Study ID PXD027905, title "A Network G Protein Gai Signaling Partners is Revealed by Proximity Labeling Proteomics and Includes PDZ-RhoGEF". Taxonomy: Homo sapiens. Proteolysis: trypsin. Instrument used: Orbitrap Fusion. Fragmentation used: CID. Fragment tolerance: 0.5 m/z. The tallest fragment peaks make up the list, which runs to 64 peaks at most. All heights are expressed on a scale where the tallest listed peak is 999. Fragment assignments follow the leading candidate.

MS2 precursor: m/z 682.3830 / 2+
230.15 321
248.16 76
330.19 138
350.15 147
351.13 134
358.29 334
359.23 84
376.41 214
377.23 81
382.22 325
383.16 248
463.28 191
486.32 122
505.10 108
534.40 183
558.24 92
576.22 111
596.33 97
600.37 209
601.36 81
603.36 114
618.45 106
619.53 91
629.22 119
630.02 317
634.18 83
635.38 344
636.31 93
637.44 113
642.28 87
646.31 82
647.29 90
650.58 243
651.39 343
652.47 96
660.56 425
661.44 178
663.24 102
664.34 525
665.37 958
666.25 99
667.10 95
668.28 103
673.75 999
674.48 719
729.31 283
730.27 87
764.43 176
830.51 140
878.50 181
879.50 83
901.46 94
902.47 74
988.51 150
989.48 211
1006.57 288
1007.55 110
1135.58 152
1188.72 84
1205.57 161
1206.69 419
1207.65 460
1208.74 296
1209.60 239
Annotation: precursor-H2O++ = 673.75 | y4 = 635.38 | b1 = 358.29 | y7 = 1006.57 | b4 = 729.31 | y1 = 376.41 | b3 = 600.37 | y2 = 463.28 | y3 = 534.40 | y6 = 878.50 | y5 = 764.43 | b7 = 988.51 | b5 = 830.51 | a1 = 330.19 | b2 = 486.32 | y7 M+1 = 1007.55 | b6 = 901.46 | y4 M+1 = 636.31 | b4 M+1 = 730.27 | b1 M+1 = 359.23 | y6 M+1 = 879.50 | b3 M+1 = 601.36
Top candidate: [TMT6plex]-QQNETASK[TMT6plex] (confidence 0.99)
Modified residues: a TMT 6/10/11-plex tag on the N-terminus and a TMT 6/10/11-plex tag on K8
Elemental formula: C51[13C]8H100N14[15N]2O20
Calculated mass: 1362.7509 Da
Error: +0.4 ppm
Intensity explained: 34%
From protein: Centrosomal protein of 85 kDa-like (CEP85L, Q5SZL2)
Protein's organism: Homo sapiens
Measured neutral mass: 1362.751 Da
Stretches of unproven order: none